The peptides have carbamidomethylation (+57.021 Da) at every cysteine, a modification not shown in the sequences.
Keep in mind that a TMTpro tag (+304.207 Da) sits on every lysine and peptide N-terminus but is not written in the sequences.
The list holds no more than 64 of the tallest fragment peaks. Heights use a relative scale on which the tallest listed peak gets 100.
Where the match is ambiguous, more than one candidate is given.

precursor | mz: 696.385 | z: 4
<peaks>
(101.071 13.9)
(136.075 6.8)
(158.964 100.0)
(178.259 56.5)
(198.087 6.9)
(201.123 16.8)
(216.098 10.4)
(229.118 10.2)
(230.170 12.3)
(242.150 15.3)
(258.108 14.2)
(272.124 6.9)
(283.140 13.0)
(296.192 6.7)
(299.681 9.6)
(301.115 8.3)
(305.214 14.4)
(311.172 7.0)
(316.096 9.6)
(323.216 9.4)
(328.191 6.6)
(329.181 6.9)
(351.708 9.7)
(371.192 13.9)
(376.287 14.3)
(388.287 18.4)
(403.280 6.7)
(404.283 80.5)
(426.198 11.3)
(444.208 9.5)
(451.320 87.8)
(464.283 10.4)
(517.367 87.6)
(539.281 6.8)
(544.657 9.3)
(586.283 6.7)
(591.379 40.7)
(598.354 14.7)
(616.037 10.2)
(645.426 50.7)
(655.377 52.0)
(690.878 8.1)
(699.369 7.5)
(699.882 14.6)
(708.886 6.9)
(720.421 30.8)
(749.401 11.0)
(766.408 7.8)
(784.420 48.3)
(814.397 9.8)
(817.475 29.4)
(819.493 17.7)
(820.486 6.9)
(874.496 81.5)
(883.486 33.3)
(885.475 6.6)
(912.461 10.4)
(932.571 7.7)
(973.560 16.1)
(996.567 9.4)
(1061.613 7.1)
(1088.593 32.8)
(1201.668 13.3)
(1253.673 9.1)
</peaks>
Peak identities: {"451.320": "y1 +K", "598.354": "y2 +M[Oxidation]", "299.681": "y2++", "655.377": "y3 +G", "328.191": "y3++", "784.420": "y4 +E", "883.486": "y5 +V", "996.567": "y6 +I", "1253.673": "y8 +QE", "404.283": "b1 +V", "517.367": "b2 +I", "645.426": "b3 +Q", "817.475": "b5 +GD", "874.496": "b6 +G", "973.560": "b7 +V", "1088.593": "b8 +D", "1201.668": "b9 +I", "591.379": "y3-CH4SO", "296.192": "y3-CH4SO++", "720.421": "y4-CH4SO", "766.408": "y4-H2O", "819.493": "y5-CH4SO", "932.571": "y6-CH4SO", "1061.613": "y7-CH4SO", "376.287": "a1", "198.087": "internal-NT-H2O", "201.123": "internal-DI-CO", "216.098": "internal-NT", "229.118": "internal-DI", "242.150": "internal-IQ", "258.108": "internal-QE", "272.124": "internal-DGV", "301.115": "internal-QGD", "311.172": "internal-INT-H2O", "329.181": "internal-INT", "371.192": "internal-LQE", "444.208": "internal-DINT", "101.071": "imm. Q", "305.214": "intact tag"}
Suggested sequence: VIQGDGVDINTLQEIVEGM[Oxidation]K
Probability correct: 99%
Mods: oxidation on M19
Formula: C108[13C]14H206N26[15N]4O40S
Share of listed intensity explained: 71%
Source protein: Nicotinamide phosphoribosyltransferase (Nampt, Q99KQ4)
Observed mass: 2781.511 Da
Order not shown by the fragments: G4-D5, N10-L12, Q13-E14

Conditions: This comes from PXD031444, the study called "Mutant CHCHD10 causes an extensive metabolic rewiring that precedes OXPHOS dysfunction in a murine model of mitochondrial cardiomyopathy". The sample under study is from Mus musculus. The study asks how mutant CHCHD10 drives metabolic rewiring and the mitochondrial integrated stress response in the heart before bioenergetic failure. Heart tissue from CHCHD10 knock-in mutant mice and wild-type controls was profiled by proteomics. Sample conditions: material: heart. Proteolysis was carried out with trypsin. Spectra were recorded on Orbitrap Fusion Lumos using HCD fragmentation.